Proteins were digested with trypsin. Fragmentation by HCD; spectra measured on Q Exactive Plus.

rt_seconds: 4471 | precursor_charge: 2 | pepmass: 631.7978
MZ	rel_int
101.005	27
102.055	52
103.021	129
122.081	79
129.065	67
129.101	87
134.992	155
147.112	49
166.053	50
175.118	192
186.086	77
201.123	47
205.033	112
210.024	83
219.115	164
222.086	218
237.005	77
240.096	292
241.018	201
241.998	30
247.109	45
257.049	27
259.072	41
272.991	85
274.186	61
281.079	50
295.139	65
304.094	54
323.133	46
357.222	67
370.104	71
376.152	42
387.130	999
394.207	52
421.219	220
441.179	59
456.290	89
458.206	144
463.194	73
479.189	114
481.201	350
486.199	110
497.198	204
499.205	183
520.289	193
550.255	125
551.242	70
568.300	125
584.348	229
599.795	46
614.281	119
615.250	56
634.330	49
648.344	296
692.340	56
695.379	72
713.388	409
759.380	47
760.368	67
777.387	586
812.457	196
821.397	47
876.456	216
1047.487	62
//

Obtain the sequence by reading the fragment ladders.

The precursor sits at m/z 631.7978 with charge 2+, so the neutral mass is 1261.581 Da.

y series, read from the C-terminus, beginning at water plus a proton (19.018):
y1 175.118: +156.100 = R
y2 274.186: +99.068 = V
y3 421.219: +147.033 = M(+15.99)
y4 520.289: +99.070 = V
y5 648.344: +128.055 = Q
y6 777.387: +129.043 = E
y7 876.456: +99.069 = V
Interval from the last y ion to the full peptide (MH+): 386.13 = a gap (residues unknown)

b ladder, read from the N-terminal end, beginning with a proton (1.007):
b ion 240.096: +239.089 = a gap (residues unknown)
b ion 387.130: +147.034 = M(+15.99)
b ion 486.199: +99.069 = V

Result: <gap 239.089>M(+15.99)VEQVM(+15.99)VR, incomplete where a mass is shown.

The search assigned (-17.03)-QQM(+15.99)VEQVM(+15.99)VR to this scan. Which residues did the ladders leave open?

Gap 239.089 -> (-17.03)-QQ (239.091)
Peptide mass: 1261.579 Da (calculated).

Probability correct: 99%
Fragment matches: 175.118 is y1 +R | 274.186 is y2 +V | 421.219 is y3 +M(+15.99) | 520.289 is y4 +V | 648.344 is y5 +Q | 777.387 is y6 +E | 876.456 is y7 +V | 240.096 is b2 +(-17.03)-QQ | 387.130 is b3 +M(+15.99) | 486.199 is b4 +V | 357.222 is y3-64 | 456.290 is y4-64 | 584.348 is y5-64 | 713.388 is y6-64 | 759.380 is y6-18 | 760.368 is y6-17 | 812.457 is y7-64 | 222.086 is b2-18 | 323.133 is b3-64 | 370.104 is b3-17 | 551.242 is b5-64 | 458.206 is a4 | 599.795 is p-64^2 | 219.115 is int M(+15.99)V-28 | 247.109 is int M(+15.99)V | 376.152 is int M(+15.99)VE | 102.055 is immonium E